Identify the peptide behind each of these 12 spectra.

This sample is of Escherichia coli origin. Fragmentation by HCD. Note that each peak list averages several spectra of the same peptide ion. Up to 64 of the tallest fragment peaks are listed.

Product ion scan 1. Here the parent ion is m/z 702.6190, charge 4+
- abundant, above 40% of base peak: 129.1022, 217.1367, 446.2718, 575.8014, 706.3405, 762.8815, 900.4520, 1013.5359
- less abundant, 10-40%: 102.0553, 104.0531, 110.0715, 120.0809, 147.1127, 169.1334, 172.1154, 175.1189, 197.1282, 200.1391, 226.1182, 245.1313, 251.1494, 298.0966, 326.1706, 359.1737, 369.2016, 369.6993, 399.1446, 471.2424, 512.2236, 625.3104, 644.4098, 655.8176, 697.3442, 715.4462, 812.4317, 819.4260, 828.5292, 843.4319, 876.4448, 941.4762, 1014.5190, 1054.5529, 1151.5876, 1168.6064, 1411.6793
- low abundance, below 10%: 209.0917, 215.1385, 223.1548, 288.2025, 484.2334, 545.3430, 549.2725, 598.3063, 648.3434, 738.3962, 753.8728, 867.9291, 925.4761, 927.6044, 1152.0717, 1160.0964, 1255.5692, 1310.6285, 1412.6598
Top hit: MLNKPVEELNIITCHLGNGGS[Acetyl]VSAIR (90%)
Annotated peaks:
imm. E: 102.0553
imm. M: 104.0531
imm. H: 110.0715
y1: 175.1189
a2: 217.1367
b2: 245.1313
y2: 288.2025
internal PVE: 326.1706
b3: 359.1737
y4: 446.2718
b8++: 471.2424
y5: 545.3430
b10-H2O++: 575.8014
b7: 812.4317
y18-NH3++: 925.4761
b8: 941.4762
b9: 1054.5529
b10: 1168.6064

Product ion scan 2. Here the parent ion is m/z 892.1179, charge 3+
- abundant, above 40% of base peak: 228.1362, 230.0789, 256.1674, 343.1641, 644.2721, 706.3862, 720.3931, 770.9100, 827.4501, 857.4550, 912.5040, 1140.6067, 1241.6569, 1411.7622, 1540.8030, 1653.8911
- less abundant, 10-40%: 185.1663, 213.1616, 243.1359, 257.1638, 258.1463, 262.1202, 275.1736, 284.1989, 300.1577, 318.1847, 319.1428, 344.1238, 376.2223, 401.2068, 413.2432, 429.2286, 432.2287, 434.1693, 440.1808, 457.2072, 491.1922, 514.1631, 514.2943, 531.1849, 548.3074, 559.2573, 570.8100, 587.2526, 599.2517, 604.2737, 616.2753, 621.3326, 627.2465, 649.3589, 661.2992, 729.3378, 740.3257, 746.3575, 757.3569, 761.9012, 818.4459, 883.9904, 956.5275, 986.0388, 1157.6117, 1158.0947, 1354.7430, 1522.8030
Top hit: [Succinyl]-VINDNFGIIEGLMTTVHATTATQK (90%)
Annotated peaks:
y2-H2O: 257.1638
y2-NH3: 258.1463
y2: 275.1736
y3: 376.2223
y8++: 429.2286
y5: 548.3074
y11-H2O++: 570.8100
y6: 649.3589
y7: 720.3931
y8: 857.4550
y9: 956.5275
y11-H2O: 1140.6067

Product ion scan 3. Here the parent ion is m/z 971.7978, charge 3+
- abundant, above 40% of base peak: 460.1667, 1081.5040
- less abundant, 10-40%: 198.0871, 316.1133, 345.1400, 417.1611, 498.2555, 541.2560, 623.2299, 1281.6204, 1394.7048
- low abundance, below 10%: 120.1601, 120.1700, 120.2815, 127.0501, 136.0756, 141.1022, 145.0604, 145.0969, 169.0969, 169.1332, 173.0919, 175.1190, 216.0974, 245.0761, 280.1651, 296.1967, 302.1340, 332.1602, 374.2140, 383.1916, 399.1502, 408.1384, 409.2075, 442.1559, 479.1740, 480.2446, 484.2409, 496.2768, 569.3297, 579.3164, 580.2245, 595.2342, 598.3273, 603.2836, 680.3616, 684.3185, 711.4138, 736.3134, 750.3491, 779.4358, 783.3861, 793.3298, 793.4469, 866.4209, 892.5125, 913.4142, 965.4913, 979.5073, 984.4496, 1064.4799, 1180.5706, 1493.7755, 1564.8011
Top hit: TAED[Carboxy]YLGEPVTEAVITVPAYFNDAQR (99%)
Annotated peaks:
imm. Y: 136.0756
internal PA-CO: 141.1022
a2: 145.0969
internal PA: 169.0969
b2: 173.0919
y1: 175.1190
b3: 302.1340
internal PAY: 332.1602
y3: 374.2140
internal GEPV: 383.1916
internal PVTEA: 498.2555
y9++: 541.2560
y5: 603.2836
y6: 750.3491
y7: 913.4142
y8: 984.4496
y9-NH3: 1064.4799
y9: 1081.5040
y10: 1180.5706
y11: 1281.6204
y12: 1394.7048
y13: 1493.7755
y14: 1564.8011

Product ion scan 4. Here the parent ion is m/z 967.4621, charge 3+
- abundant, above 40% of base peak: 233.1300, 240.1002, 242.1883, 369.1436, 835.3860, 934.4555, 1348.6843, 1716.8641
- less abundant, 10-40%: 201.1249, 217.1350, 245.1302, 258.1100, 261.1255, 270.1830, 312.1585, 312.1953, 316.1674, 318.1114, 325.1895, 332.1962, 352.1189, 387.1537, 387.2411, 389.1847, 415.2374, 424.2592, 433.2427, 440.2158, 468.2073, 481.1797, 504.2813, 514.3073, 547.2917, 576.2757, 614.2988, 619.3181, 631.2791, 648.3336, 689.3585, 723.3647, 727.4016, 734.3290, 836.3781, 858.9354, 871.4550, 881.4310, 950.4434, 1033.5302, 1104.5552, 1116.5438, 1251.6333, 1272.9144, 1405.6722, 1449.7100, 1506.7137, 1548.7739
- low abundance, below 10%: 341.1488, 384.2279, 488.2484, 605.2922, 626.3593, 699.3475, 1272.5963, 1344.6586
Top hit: [Succinyl]-M[Oxidation]IAVTTTSGTGSEVTPFAVVTDDATGQK (90%)
Annotated peaks:
internal AVV: 270.1830
internal PFA: 316.1674
y3: 332.1962
y4-H2O: 415.2374
y4: 433.2427
y5: 504.2813
internal PFAVV: 514.3073
b5-H2O: 614.2988
y6: 619.3181
y7: 734.3290
y8: 835.3860
y8 iso1: 836.3781
y9: 934.4555
y10: 1033.5302
y11: 1104.5552
y12: 1251.6333
y13: 1348.6843
y14: 1449.7100

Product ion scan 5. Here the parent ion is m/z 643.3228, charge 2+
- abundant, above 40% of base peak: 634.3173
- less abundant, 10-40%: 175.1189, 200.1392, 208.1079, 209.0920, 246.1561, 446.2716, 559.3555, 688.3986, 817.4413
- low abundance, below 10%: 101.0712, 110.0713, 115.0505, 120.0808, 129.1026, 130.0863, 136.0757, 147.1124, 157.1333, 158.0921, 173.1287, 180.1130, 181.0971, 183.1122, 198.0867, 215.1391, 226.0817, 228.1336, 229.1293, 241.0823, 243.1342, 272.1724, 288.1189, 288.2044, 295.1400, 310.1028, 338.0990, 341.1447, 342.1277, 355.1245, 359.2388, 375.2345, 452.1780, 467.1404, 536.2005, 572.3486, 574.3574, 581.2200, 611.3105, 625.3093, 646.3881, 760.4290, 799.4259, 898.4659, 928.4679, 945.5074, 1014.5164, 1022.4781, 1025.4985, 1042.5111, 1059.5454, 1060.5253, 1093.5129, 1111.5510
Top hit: QPS[Formyl]QEELSIAR (99%)
Annotated peaks:
a1: 101.0712
y1-NH3: 158.0921
y1: 175.1189
b2-H2O: 208.1079
b2-NH3: 209.0920
internal EL-CO: 215.1391
y2-NH3: 229.1293
internal EL: 243.1342
y2: 246.1561
b3: 341.1447
y3: 359.2388
y4: 446.2716
b4-NH3: 452.1780
y5: 559.3555
b5-NH3: 581.2200
precursor-H2O++: 634.3173
y6: 688.3986
y7-H2O: 799.4259
y7: 817.4413
y8-NH3: 928.4679
y8: 945.5074
b9-H2O: 1022.4781
y9-H2O: 1042.5111
y9: 1060.5253
b10-H2O: 1093.5129

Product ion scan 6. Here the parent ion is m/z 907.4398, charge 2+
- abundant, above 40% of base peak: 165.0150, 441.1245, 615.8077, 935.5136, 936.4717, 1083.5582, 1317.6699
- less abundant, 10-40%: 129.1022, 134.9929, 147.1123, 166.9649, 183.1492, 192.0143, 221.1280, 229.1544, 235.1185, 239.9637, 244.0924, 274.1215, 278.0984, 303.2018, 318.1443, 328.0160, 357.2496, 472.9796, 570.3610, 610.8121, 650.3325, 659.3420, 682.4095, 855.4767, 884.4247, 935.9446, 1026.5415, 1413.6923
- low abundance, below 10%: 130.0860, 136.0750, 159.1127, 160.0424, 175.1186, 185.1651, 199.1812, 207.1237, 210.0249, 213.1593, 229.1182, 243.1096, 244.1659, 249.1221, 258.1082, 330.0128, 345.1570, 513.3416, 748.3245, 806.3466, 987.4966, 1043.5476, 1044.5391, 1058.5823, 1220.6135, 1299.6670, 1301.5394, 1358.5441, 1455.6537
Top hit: TFC[Dioxidation]IPHGGGGPGMGPIGVK (99%)
Annotated peaks:
y1-H2O: 129.1022
y1-NH3: 130.0860
y1: 147.1123
a2: 221.1280
y2-NH3: 229.1544
b2: 249.1221
y3: 303.2018
y5: 513.3416
y6: 570.3610
y14++: 610.8121
y15++: 659.3420
y9: 855.4767
y12: 1026.5415
y13: 1083.5582
y14: 1220.6135
b14: 1301.5394
y15: 1317.6699

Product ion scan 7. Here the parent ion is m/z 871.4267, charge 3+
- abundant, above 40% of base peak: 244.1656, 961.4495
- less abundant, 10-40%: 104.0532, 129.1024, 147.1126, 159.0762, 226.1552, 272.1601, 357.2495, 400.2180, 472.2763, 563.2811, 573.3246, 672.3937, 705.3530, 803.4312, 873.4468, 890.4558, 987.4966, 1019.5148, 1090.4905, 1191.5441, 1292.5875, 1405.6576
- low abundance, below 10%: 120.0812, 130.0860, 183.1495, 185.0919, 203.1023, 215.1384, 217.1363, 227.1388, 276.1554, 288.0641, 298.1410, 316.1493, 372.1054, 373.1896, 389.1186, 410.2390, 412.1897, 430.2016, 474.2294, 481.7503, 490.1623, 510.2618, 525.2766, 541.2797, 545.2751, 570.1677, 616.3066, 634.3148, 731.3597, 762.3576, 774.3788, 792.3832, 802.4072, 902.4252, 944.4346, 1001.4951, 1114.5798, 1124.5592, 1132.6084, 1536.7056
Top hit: SALQYAASVAGLM[Oxidation]ITTEC[Ammonia-loss]MVTDLPK (95%)
Annotated peaks:
imm. M: 104.0532
y1-H2O: 129.1024
y1-NH3: 130.0860
y1: 147.1126
b2: 159.0762
internal TT-H2O: 185.0919
internal TT: 203.1023
internal IT: 215.1384
y2-H2O: 226.1552
y2-NH3: 227.1388
y2: 244.1656
b3: 272.1601
internal VTD-H2O: 298.1410
internal VTD: 316.1493
y3: 357.2495
b4: 400.2180
y4: 472.2763
b5-H2O: 545.2751
b5: 563.2811
y5: 573.3246
b6-H2O: 616.3066
b6: 634.3148
y6: 672.3937
b7: 705.3530
b8-H2O: 774.3788
b8: 792.3832
y7: 803.4312
b9-H2O: 873.4468
y17-NH3++: 902.4252
b11-H2O: 1001.4951
b11: 1019.5148
b12-H2O: 1114.5798
b12: 1132.6084

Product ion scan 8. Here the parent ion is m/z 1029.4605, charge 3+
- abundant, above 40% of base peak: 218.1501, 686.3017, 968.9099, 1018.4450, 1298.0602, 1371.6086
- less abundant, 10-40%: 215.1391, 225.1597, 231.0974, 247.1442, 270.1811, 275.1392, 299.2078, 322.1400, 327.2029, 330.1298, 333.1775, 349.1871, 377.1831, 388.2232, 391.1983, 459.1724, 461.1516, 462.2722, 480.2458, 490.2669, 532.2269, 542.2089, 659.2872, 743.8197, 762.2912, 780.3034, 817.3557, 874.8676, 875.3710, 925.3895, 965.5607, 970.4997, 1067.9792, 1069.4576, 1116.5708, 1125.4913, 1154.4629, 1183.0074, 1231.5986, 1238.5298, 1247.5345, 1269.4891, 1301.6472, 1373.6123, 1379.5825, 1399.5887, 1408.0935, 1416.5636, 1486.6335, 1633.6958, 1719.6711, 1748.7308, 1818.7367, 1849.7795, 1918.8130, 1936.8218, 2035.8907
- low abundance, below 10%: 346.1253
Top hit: GVLGYTEDDVVSTDFNGEVC[Carbamidomethyl]T[Hex]SVFDAK (90%)
Annotated peaks:
y2: 218.1501
b3: 270.1811
a4: 299.2078
internal GYT: 322.1400
b4: 327.2029
internal DDV: 330.1298
y3: 333.1775
internal TED: 346.1253
internal EDDV: 459.1724
internal TEDD: 461.1516
a5: 462.2722
y4: 480.2458
b5: 490.2669

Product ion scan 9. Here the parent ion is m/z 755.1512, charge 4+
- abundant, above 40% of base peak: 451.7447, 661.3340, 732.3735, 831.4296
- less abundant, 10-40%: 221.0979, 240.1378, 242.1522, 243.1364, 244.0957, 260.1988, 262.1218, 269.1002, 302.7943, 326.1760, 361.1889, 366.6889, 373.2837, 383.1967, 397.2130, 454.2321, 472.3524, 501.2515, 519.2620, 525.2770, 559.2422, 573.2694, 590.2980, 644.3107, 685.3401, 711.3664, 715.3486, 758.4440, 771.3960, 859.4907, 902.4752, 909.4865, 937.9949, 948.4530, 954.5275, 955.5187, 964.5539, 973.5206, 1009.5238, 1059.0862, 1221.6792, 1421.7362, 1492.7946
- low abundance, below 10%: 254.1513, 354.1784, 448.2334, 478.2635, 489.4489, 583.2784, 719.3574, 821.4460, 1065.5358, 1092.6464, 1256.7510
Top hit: [Carbamidomethyl]-FGVSAAAAVAVAAGPVEAAEEKTEFDVILK (99%)
Annotated peaks:
internal AAV: 242.1522
internal GPV: 254.1513
y2: 260.1988
b2: 262.1218
internal PVE: 326.1760
b3: 361.1889
y3: 373.2837
internal GPVE: 383.1967
internal PVEA: 397.2130
y4: 472.3524
b5-H2O: 501.2515
b5: 519.2620
b6: 590.2980
b7: 661.3340
b8: 732.3735
b9: 831.4296
b10: 902.4752
y16++: 909.4865
y17++: 937.9949
y8: 964.5539
y18++: 973.5206
y9: 1092.6464
y10: 1221.6792
y12: 1421.7362
y13: 1492.7946

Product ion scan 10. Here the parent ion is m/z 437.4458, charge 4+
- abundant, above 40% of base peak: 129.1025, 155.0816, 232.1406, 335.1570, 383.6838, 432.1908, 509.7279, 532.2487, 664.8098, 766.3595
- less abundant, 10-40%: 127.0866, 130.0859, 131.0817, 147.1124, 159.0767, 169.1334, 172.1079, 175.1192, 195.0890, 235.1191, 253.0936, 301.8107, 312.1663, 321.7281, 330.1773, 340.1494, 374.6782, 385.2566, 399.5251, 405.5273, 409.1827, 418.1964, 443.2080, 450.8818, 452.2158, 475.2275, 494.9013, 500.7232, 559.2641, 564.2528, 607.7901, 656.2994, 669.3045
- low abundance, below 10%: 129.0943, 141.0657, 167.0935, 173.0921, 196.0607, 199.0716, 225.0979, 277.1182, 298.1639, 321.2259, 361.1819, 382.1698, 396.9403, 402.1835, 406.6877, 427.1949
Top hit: [Carboxymethyl]-GTAMNPVDHPHGGGEGR (99%)
Annotated peaks:
internal TA-H2O: 155.0816
internal HG-CO: 167.0935
internal TA: 173.0921
y1: 175.1192
internal HG: 195.0890
b2-H2O: 199.0716
internal DH-CO: 225.0979
y2: 232.1406
internal HP: 235.1191
internal DH: 253.0936
y9+++: 301.8107
y7++: 335.1570
y10+++: 340.1494
y3: 361.1819
y8-H2O++: 374.6782
y8++: 383.6838
y12+++: 405.5273
y9-H2O++: 443.2080
y9++: 452.2158
y5: 475.2275
y10-H2O++: 500.7232
y10++: 509.7279
y6: 532.2487
y11++: 559.2641
y12++: 607.7901
y13++: 664.8098
y7: 669.3045
y8: 766.3595

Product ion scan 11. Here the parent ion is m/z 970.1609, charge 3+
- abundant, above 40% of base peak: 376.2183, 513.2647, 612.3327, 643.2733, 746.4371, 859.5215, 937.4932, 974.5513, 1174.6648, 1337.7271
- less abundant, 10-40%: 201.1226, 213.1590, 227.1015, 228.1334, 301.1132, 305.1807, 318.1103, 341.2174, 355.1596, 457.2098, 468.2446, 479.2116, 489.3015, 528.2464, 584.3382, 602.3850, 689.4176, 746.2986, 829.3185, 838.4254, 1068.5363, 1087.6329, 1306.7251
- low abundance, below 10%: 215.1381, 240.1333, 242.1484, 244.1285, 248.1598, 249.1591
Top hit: IVQGDVPEVMADCTIYSLDIGSLLAGTK (99%)
Annotated peaks:
internal SL: 201.1226
b2: 213.1590
internal TI: 215.1381
internal PE: 227.1015
internal VQ: 228.1334
internal LAG: 242.1484
y2: 248.1598
internal QGD: 301.1132
y3: 305.1807
internal MAD: 318.1103
b3: 341.2174
y4: 376.2183
internal PEVM: 457.2098
internal YSLD: 479.2116
y5: 489.3015
b5: 513.2647
internal PEVMA: 528.2464
a6: 584.3382
y6: 602.3850
b6: 612.3327
internal PEVMAD: 643.2733
y7: 689.4176
y8: 746.4371
b8: 838.4254
y9: 859.5215
b9: 937.4932
y10: 974.5513
b10: 1068.5363
y11: 1087.6329
y12: 1174.6648
y13: 1337.7271

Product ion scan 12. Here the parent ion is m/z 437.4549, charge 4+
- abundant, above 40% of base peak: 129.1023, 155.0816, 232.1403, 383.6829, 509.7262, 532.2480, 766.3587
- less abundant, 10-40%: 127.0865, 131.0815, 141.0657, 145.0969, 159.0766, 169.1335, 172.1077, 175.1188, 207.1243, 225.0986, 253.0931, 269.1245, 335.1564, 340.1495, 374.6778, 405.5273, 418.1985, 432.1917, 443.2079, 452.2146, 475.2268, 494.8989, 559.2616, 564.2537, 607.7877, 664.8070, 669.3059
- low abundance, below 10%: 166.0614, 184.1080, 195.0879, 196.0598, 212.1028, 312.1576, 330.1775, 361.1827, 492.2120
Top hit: GTA[Trimethyl]M[Oxidation]NPVDHPHGGGEGR (99%)
Annotated peaks:
a2: 131.0815
b2-H2O: 141.0657
b2: 159.0766
y1: 175.1188
internal NP-CO: 184.1080
internal HG: 195.0879
internal NP: 212.1028
internal DH-CO: 225.0986
y2: 232.1403
internal DH: 253.0931
internal PVD: 312.1576
y7++: 335.1564
y10+++: 340.1495
y3: 361.1827
y8-H2O++: 374.6778
y8++: 383.6829
y12+++: 405.5273
y9-H2O++: 443.2079
y9++: 452.2146
y5: 475.2268
y10++: 509.7262
y6: 532.2480
y11++: 559.2616
y12++: 607.7877
y13++: 664.8070
y7: 669.3059
y8: 766.3587